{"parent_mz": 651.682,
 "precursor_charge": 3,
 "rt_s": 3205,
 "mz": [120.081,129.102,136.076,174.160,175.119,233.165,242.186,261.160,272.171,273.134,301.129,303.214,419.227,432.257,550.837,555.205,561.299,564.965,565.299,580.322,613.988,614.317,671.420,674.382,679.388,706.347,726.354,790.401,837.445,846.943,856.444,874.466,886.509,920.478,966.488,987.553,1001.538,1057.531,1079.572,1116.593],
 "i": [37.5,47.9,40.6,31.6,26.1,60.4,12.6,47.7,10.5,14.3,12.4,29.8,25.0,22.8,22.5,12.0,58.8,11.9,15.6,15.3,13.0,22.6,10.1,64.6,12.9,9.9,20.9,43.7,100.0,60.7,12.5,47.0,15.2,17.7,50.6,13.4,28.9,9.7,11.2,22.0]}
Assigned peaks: y1 +R (175.119); y2 +K (303.214); y3 +E (432.257); y4 +E (561.299); y5 +L (674.382); y6 +Y (837.445); y6²⁺ (419.227); y7 +E (966.488); y8 +L (1079.572); y11²⁺ +EDQ (726.354); y12²⁺ +K (790.401); y13²⁺ +L (846.943); y13³⁺ (564.965); y14²⁺ +F (920.478); y14³⁺ (613.988); b2 +LF (261.160); b7 (874.466); b8 +L (987.553); b9 +E (1116.593); a2 (233.165); internal-LK (242.186); imm. F (120.081); imm. Y (136.076); y13³⁺ iso1 (565.299); y14³⁺ iso1 (614.317)
Top candidate: LFLKEDQLEYLEEKR
Confidence: 99%
PTMs: none
Calculated mass: 1952.0255 Da
Bond coverage: 12 of 14
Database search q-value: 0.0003
Source protein: Heat shock protein 90 homolog (HSP90, P46598)
Taxon: Candida albicans
Neutral mass: 1952.024 Da
Order taken from the database: E5-Q7

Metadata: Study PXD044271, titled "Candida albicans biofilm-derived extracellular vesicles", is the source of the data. Sampled organism(s): Candida albicans. Sample conditions: strain: SC5314; material: biofilm-derived extracellular vesicles; medium: RPMI 1640 with HEPES; time: 48 h biofilm growth. The sample was digested using trypsin. Source instrument: Q Exactive HF.